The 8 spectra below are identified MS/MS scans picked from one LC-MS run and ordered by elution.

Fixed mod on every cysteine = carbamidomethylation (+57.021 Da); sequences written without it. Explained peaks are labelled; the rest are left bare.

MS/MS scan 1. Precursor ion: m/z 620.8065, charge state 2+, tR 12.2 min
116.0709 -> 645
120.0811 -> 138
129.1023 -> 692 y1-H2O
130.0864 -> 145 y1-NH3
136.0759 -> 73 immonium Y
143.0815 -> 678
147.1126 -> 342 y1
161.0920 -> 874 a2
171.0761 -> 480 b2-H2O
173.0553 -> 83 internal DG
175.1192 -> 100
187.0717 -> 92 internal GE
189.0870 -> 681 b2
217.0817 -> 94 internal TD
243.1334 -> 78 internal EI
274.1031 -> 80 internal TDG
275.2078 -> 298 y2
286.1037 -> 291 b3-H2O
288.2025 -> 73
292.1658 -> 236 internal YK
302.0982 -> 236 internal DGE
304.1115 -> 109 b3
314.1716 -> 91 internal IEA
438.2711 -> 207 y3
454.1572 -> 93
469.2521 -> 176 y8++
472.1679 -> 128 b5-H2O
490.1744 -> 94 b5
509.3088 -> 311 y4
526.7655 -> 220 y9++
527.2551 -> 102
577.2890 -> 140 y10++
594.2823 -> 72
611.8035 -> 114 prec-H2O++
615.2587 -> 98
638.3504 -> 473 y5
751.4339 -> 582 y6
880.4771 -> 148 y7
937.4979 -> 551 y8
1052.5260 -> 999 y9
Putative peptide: STDGEIEAYKK
How sure: 0.99
Alternative assignments: none

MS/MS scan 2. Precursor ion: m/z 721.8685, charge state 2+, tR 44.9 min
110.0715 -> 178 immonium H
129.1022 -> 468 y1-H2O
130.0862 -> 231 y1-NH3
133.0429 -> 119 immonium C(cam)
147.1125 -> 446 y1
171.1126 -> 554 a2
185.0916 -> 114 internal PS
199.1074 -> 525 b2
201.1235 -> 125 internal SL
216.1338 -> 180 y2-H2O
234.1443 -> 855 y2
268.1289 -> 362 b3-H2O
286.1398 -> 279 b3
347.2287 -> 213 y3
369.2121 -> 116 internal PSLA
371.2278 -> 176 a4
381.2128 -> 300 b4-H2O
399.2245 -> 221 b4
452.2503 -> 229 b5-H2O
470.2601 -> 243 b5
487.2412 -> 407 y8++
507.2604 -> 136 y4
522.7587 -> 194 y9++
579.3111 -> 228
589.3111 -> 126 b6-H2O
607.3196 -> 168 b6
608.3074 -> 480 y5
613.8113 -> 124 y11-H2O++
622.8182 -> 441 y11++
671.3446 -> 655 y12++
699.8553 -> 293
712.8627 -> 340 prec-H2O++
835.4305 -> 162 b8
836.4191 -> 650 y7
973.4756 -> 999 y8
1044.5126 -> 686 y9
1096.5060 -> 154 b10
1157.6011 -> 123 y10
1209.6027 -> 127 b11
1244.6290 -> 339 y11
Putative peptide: TPSLAHLDTCLSK
How sure: 0.99
Alternative assignments: none

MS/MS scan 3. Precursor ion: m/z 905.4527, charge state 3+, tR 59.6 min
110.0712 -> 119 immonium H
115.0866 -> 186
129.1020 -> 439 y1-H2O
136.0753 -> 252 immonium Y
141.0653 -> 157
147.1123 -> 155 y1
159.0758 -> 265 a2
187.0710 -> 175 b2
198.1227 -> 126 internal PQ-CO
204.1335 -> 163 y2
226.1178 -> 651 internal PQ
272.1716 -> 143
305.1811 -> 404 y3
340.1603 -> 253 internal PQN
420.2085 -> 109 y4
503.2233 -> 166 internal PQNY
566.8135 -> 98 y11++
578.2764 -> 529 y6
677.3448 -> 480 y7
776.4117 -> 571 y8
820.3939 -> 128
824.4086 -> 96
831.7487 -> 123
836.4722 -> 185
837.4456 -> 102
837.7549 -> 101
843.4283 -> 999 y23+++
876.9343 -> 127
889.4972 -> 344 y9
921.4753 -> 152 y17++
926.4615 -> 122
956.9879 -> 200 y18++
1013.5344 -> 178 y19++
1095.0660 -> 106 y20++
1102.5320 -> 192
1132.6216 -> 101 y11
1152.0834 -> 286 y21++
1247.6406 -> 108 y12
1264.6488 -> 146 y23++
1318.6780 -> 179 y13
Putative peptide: GEPQNYLAHTWVADDKIVVGTDTGK
How sure: 0.99
Alternative assignments: none

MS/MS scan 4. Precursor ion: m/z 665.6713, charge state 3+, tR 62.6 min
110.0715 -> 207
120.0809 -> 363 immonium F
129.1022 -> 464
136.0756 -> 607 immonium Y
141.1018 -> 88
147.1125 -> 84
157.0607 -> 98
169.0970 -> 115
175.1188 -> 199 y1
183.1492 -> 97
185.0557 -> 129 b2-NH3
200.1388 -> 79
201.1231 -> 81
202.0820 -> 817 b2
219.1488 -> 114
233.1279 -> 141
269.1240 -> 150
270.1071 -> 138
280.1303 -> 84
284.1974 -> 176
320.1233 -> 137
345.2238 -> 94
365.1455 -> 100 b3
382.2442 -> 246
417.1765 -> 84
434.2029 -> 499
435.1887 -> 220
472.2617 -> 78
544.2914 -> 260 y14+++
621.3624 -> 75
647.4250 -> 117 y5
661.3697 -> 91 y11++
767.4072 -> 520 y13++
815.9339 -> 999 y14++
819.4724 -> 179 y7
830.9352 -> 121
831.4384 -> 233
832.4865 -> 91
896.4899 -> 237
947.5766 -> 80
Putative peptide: SNYPPDCTLKGDLFVLR
How sure: 0.99
Alternative assignments: none

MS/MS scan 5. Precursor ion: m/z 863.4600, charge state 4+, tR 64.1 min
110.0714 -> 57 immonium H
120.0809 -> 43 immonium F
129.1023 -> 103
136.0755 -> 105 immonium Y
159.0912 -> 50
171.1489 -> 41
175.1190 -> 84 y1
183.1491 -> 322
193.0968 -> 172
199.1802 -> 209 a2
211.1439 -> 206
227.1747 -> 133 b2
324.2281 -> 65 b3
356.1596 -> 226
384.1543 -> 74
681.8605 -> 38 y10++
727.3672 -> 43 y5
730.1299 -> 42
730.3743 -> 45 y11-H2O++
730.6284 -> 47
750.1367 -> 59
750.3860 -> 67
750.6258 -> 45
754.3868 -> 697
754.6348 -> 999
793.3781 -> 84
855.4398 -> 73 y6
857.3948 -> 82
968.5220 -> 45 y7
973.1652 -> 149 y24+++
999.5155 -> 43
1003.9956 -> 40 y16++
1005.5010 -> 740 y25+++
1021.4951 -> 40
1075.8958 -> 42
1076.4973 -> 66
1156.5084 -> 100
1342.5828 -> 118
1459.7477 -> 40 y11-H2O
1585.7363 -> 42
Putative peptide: LLPLPPLENLKSEGQTDKDKEHIQFLYER
How sure: 0.90
Alternative assignments: none

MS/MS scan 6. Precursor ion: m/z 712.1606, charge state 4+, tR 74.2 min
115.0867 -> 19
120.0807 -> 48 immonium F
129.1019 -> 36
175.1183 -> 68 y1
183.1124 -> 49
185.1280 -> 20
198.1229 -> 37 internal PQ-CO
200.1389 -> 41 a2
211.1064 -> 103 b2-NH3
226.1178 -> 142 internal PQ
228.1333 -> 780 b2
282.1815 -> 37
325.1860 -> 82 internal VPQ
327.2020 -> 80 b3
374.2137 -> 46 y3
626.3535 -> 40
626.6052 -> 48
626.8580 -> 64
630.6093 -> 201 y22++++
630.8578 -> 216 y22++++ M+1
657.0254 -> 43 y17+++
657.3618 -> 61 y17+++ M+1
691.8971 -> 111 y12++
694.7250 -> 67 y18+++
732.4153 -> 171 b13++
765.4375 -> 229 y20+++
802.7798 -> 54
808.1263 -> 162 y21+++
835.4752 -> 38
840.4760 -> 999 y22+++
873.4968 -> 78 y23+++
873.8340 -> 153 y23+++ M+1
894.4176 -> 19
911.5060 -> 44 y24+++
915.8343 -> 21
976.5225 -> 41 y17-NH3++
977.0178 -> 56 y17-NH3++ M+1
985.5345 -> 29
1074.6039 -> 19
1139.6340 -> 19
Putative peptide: LNVPQVLLPFGREPGRVPFLLEAQR
How sure: 0.90
Alternative assignments: none

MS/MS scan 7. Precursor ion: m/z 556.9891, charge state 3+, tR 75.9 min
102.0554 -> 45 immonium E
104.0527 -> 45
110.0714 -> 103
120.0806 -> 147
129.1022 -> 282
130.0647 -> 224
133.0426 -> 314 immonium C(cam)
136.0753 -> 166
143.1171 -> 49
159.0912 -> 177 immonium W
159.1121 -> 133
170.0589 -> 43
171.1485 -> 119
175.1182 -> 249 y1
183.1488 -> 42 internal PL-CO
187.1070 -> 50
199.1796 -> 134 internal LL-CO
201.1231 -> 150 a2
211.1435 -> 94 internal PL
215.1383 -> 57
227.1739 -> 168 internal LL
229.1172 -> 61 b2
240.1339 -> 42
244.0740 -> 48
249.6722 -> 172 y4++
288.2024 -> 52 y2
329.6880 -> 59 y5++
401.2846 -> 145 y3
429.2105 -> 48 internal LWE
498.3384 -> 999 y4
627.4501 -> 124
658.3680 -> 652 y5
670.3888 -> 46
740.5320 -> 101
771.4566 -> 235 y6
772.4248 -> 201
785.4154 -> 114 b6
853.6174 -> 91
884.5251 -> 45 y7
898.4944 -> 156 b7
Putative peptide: VEKLWELLCPLLR
How sure: 0.99
Alternative assignments: none

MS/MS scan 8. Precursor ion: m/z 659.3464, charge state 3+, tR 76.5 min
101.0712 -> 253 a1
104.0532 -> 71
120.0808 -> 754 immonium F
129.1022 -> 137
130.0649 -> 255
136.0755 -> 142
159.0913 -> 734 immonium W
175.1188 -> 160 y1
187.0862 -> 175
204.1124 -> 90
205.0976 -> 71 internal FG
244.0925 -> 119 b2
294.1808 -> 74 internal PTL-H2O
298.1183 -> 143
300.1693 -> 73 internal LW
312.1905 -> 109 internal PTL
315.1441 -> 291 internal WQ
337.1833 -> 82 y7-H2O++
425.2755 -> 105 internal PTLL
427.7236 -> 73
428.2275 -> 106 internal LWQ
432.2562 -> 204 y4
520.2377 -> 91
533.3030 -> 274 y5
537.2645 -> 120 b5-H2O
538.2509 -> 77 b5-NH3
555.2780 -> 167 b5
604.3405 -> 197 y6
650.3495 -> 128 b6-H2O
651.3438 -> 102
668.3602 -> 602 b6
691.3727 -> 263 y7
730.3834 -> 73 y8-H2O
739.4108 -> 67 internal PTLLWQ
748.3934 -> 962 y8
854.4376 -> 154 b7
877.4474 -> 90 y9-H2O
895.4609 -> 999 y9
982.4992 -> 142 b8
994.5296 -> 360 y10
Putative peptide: QDPTLLWQVFGSATGVTR
How sure: 0.99
Alternative assignments: none

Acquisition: Material from Homo sapiens was analysed. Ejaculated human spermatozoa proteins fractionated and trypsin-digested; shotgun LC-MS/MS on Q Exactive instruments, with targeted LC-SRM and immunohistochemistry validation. Recorded for this sample: material: ejaculated spermatozoa. Proteolysis was carried out with trypsin. Fragmentation technique: HCD.